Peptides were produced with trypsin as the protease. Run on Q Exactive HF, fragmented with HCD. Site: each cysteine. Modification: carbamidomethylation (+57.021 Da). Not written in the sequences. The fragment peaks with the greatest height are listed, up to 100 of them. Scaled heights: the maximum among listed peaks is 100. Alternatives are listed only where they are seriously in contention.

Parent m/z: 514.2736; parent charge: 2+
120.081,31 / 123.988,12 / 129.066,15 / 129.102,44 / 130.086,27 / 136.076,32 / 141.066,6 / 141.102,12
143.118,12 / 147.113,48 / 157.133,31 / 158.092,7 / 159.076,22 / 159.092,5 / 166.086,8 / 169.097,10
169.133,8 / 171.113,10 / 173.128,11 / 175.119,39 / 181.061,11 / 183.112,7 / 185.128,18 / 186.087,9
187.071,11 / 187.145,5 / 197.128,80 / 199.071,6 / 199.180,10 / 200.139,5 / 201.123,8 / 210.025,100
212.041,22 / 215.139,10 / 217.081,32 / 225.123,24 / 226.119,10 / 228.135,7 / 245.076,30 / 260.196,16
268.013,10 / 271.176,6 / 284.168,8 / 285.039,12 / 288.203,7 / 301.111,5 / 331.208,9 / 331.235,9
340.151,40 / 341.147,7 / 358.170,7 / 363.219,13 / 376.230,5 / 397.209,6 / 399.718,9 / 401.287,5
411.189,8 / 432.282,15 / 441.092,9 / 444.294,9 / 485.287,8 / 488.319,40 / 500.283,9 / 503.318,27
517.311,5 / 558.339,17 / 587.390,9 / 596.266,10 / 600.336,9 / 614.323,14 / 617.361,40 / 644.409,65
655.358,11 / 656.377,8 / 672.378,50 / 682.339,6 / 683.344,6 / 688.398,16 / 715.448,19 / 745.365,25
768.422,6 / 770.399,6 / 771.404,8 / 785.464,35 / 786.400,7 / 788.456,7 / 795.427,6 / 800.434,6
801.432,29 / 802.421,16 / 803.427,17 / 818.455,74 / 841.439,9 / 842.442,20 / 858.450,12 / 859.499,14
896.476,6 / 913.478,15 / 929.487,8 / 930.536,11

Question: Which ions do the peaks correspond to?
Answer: 147.113: y1, 260.196: y2, 331.235: y3, 432.282: y4, 503.318: y5, 617.361: y6, 688.398: y7, 803.427: y8, 225.123: b2, 340.151: b3, 411.189: b4, 596.266: b6, 129.102: y1-H2O, 130.086: y1-NH3, 600.336: y6-NH3, 786.400: y8-NH3, 197.128: a2, 358.170: ANAT internal

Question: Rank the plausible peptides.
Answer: (-17.03)-QIDANATAIK
Posterior probability: 99%
Other contenders: none

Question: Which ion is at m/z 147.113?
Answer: The peak at m/z 147.113 belongs to y1, i.e. the last residue (K), charge 1+.

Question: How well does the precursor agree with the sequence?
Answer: The calculated m/z comes out at 514.2746, for an error of -1.9 ppm.

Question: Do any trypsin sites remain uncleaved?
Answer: Zero missed sites.